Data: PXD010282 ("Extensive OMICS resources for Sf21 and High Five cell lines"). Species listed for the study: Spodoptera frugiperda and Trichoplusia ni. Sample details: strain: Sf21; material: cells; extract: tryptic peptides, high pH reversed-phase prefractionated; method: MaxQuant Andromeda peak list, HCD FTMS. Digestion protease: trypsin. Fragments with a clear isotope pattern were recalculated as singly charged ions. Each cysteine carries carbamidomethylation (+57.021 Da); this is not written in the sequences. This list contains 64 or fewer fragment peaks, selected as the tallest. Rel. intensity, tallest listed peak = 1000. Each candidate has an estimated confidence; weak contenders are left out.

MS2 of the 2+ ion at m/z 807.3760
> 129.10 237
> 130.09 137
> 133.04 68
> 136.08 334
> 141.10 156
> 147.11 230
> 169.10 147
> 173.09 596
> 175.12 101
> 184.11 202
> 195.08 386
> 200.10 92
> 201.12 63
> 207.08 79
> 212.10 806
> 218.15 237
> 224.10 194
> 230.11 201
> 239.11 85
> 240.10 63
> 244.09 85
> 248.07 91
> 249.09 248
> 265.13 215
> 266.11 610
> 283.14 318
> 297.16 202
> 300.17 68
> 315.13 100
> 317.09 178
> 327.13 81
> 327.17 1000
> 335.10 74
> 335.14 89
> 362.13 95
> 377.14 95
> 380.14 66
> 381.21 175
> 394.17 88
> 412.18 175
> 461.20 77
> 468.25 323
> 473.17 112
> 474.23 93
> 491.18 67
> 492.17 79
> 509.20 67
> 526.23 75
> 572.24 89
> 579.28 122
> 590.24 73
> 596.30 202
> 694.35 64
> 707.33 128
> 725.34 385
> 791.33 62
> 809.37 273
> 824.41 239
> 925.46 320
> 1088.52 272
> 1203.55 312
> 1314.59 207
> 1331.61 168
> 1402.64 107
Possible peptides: {"NPAQDYTVEQSYAK": "confident, 99%"}
Chemical formula: C70H104N18O26 | Calculated monoisotopic mass: 1612.7369 Da | Precursor error: +0.3 ppm | Matched intensity: 64% | Species: Spodoptera frugiperda | Order not shown by the fragments: N1-P2
Assignments: 129.10 y1-H2O, 130.09 y1-NH3, 136.08 imm. Y, 141.10 internal PA-CO, 147.11 y1, 169.10 internal PA, 184.11 a2, 195.08 b2-NH3, 200.10 internal AQ, 201.12 y2-NH3, 212.10 b2, 218.15 y2, 244.09 internal QD, 265.13 b3-H2O, 266.11 b3-NH3, 283.14 b3, 297.16 internal PAQ, 315.13 internal AQD, 362.13 internal DYT-H2O, 380.14 internal DYT, 381.21 y3, 394.17 b4-NH3, 412.18 internal PAQD, 468.25 y4, 509.20 b5-NH3, 526.23 b5, 579.28 y5-NH3, 596.30 y5, 725.34 y6, 824.41 y7, 925.46 y8, 1088.52 y9, 1203.55 y10, 1314.59 y11-NH3, 1331.61 y11, 1402.64 y12